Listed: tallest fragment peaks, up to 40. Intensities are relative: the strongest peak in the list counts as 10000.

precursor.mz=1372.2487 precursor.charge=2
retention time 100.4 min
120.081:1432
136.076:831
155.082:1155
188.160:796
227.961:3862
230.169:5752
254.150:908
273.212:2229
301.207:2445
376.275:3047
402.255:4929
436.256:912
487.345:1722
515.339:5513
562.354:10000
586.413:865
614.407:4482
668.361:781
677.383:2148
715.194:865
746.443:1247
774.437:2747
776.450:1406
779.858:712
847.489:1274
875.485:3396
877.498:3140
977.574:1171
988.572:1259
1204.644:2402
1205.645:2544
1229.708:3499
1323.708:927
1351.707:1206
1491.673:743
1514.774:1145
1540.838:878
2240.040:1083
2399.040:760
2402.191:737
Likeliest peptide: (tmt)-ATLVC(cam)TITDFYPGVVTVDWK(tmt)
Est. probability: 0.99
Calculated monoisotopic mass: 2742.4708 Da | Precursor mass error: +4.4 ppm | Intensity explained: 84% | Precursor neutral mass: 2742.483 Da | Residues the ladder does not order: T8-D9, P12-V15
Assigned peaks:
| m/z | ion |
|---|---|
| 562.354 | y2 |
| 230.169 | tag ion |
| 515.339 | b3 |
| 402.255 | b2 |
| 614.407 | b4 |
| 1229.708 | y9 |
| 875.485 | b6 |
| 877.498 | y5 |
| 376.275 | y1 |
| 774.437 | b5 |
| 1205.645 | b9 M+1 |
| 301.207 | b1 |
| 1204.644 | b9 |
| 273.212 | a1 |
| 677.383 | y3 |
| 487.345 | a3 |
| 120.081 | Imm-F |
| 776.450 | y4 |
| 847.489 | a6 |
| 988.572 | b7 |
| 746.443 | a5 |
| 1351.707 | b10 |
| 155.082 | internal PG |
| 1514.774 | b11 |
| 254.150 | internal PGV |
| 586.413 | a4 |
| 136.076 | Imm-Y |

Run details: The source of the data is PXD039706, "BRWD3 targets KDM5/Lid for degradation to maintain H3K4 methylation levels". The sample was obtained from Drosophila melanogaster. The protease here was trypsin. The measurements used Orbitrap Fusion as the mass spectrometer and HCD for fragmentation.